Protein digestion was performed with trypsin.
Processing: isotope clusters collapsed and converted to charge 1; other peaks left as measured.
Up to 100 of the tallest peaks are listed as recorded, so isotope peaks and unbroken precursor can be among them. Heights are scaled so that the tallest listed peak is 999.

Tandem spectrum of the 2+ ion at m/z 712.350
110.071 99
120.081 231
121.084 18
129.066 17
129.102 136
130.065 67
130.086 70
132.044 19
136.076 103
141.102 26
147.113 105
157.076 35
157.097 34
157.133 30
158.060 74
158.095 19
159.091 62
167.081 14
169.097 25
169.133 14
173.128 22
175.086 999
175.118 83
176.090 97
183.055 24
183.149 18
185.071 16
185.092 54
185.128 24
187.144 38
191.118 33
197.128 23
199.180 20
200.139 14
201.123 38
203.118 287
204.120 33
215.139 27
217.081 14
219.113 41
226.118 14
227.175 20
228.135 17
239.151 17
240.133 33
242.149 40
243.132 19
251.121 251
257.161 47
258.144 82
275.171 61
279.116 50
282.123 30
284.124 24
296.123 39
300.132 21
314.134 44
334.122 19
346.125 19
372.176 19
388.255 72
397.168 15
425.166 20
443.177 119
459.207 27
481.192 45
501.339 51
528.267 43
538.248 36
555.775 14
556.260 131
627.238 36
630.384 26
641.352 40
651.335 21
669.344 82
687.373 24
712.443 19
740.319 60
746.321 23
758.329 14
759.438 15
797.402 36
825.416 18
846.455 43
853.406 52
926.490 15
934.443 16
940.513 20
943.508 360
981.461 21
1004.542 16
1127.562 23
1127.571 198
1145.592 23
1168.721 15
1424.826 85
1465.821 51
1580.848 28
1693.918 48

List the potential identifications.
FMW[+15.9949]PSEELLQK
Assignment confidence: highly likely, 95%

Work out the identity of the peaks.
120.081 -> immonium F, 121.084 -> immonium F isotope, 129.102 -> y1-H2O+, 130.086 -> y1-NH3+, 147.113 -> y1+, 159.091 -> immonium W, 251.121 -> a2+, 257.161 -> y2-H2O+, 258.144 -> y2-NH3+, 275.171 -> y2+, 279.116 -> b2+, 296.123 -> PSE-H2O internal, 314.134 -> PSE internal, 346.125 -> SEE internal, 372.176 -> EEL internal, 388.255 -> y3+, 443.177 -> PSEE internal, 459.207 -> SEEL internal, 481.192 -> b3+, 501.339 -> y4+, 556.260 -> PSEEL internal, 630.384 -> y5+, 669.344 -> PSEELL internal, 846.455 -> y7+, 926.490 -> y8-NH3+, 943.508 -> y8+, 1127.571 -> y9-H2O+, 1145.592 -> y9+

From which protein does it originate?
Nucleoside diphosphate kinase (LOC118262857, A0A9R0CV83, Spodoptera frugiperda), residues 64 to 74 (shared; other genes: 1).

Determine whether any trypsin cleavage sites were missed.
No, none.

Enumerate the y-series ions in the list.
y1, y2, y3, y4, y5, y7, y8 and y9.